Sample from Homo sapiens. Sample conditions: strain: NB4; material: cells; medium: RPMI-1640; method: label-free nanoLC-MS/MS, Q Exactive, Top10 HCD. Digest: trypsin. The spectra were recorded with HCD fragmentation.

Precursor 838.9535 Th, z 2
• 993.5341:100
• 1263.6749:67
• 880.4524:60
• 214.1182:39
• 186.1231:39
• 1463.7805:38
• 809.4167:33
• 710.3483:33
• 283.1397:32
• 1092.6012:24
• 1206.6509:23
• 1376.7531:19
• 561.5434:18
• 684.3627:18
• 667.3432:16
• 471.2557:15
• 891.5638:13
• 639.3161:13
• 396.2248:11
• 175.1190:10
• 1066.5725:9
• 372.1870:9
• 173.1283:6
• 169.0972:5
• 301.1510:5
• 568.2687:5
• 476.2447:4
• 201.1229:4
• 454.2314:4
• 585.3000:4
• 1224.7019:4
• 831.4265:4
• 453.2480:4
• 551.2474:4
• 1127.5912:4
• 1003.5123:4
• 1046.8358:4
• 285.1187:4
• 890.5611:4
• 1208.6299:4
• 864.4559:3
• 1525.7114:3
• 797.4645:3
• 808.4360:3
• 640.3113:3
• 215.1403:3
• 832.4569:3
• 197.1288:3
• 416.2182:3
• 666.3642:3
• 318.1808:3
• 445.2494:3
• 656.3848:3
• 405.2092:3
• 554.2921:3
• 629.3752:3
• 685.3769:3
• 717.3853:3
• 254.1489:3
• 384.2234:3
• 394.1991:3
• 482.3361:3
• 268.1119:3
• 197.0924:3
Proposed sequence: NVSLGNVLAVAYATQ(deam)R
Confidence in the match: confident
Mods: deamidation on Q15; Molecular formula: C73H121N21O24; Calculated monoisotopic mass: 1675.8893 Da; Cleavages seen: 13 of 15; Protein: Dipeptidyl peptidase 3 (DPP3, Q9NY33); Position in protein: 406-421; Species: Homo sapiens; Order taken from the database: N1-V2, T14-Q15
Interpreted peaks: y_1 (175.1190); y_3 (405.2092); y_4 (476.2447); y_5 (639.3161); y_6 (710.3483); y_7 (809.4167); y_8 (880.4524); y_9 (993.5341); y_10 (1092.6012); y_11 (1206.6509); y_12 (1263.6749); y_13 (1376.7531); y_14 (1463.7805); b_2 (214.1182); b_3 (301.1510); b_5 (471.2557); b_6 (585.3000); b_7 (684.3627); b_2-NH3 (197.0924); b_3-H2O (283.1397); b_4-H2O (396.2248); b_5-H2O (453.2480); b_5-NH3 (454.2314); b_6-NH3 (568.2687); b_7-H2O (666.3642); b_7-NH3 (667.3432); a_2 (186.1231); SL-CO internal (173.1283); SL internal (201.1229); SLGN internal (372.1870); LGNV internal (384.2234)